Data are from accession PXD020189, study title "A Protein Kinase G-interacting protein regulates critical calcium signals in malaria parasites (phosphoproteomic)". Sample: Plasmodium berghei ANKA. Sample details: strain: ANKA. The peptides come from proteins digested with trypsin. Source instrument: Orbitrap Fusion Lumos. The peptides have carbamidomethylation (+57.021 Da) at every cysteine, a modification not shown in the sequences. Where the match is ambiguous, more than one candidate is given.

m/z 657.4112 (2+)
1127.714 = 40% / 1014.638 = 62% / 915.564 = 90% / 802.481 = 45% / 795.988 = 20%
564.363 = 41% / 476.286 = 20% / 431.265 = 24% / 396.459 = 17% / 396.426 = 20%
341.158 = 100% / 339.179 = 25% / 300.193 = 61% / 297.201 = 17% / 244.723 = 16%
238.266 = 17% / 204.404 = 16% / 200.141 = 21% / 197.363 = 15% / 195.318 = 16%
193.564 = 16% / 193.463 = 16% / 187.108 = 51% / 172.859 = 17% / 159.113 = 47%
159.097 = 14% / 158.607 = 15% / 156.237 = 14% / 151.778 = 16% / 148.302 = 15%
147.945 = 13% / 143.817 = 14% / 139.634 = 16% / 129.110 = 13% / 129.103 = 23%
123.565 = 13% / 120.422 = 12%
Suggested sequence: SVIVLNVLSNKK
Assignment confidence: 90%
Mods: none | Molecular formula: C59H108N16O17 | Monoisotopic mass: 1312.8078 Da | Precursor mass error: +0.0 ppm | Cleavages seen: 5 of 11 | Source protein: Nrap protein domain-containing protein (PBANKA_1021000, A0A509AKZ4) | Position in protein: 190-201 | Protein's organism: Plasmodium berghei | Observed mass: 1312.808 Da
Peaks accounted for:
1127.714 = 40% y10 / 1014.638 = 62% y9 / 915.564 = 90% y8 / 802.481 = 45% y7 / 795.988 = 20% unknown
564.363 = 41% y10 2+ / 476.286 = 20% y4 / 431.265 = 24% unknown / 396.459 = 17% unknown / 396.426 = 20% unknown
341.158 = 100% unknown / 339.179 = 25% unknown / 300.193 = 61% b3 / 297.201 = 17% unknown / 244.723 = 16% unknown
238.266 = 17% unknown / 204.404 = 16% unknown / 200.141 = 21% unknown / 197.363 = 15% unknown / 195.318 = 16% unknown
193.564 = 16% unknown / 193.463 = 16% unknown / 187.108 = 51% b2 / 172.859 = 17% unknown / 159.113 = 47% a2
159.097 = 14% unknown / 158.607 = 15% unknown / 156.237 = 14% unknown / 151.778 = 16% unknown / 148.302 = 15% unknown
147.945 = 13% unknown / 143.817 = 14% unknown / 139.634 = 16% unknown / 129.110 = 13% unknown / 129.103 = 23% y1-H2O
123.565 = 13% unknown / 120.422 = 12% unknown